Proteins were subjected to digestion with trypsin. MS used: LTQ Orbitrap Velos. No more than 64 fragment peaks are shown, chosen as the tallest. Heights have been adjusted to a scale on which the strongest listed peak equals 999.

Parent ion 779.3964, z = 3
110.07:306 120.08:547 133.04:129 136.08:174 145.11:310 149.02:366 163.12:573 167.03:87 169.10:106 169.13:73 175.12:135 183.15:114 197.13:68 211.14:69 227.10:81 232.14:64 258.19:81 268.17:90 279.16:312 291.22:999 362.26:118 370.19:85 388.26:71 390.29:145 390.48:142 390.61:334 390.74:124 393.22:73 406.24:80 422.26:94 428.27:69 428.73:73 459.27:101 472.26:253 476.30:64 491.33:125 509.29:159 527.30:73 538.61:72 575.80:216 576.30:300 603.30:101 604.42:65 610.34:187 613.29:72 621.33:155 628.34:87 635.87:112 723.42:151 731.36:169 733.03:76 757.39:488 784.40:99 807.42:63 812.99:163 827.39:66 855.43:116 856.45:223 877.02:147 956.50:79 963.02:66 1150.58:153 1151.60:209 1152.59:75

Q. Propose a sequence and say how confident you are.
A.
#1 (+144.10)-VPADTEVVC(+57.02)APPTAYIDFAR (very high)

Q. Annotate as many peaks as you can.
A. 120.08: immonium F | 133.04: immonium C(cam) | 136.08: immonium Y | 145.11: cleaved tag | 175.12: y1 | 393.22: y3 | 509.29: b4-H2O | 527.30: b4 | 575.80: y10 2+ | 576.30: y10 2+ isotope | 610.34: b5-H2O | 621.33: y5 | 628.34: b5 | 757.39: b6 | 784.40: y6 | 855.43: y7 | 856.45: b7 | 956.50: y8 | 1150.58: y10

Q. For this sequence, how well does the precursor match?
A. The calculated m/z equals 779.3953; accordingly, the error equals +1.4 ppm.

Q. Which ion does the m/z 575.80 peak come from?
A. That peak, m/z 575.80, is y10 2+: the last 10 residues (PPTAYIDFAR), charge 2+.

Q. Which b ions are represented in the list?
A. b4, b5, b6 and b7.

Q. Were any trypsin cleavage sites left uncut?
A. Zero.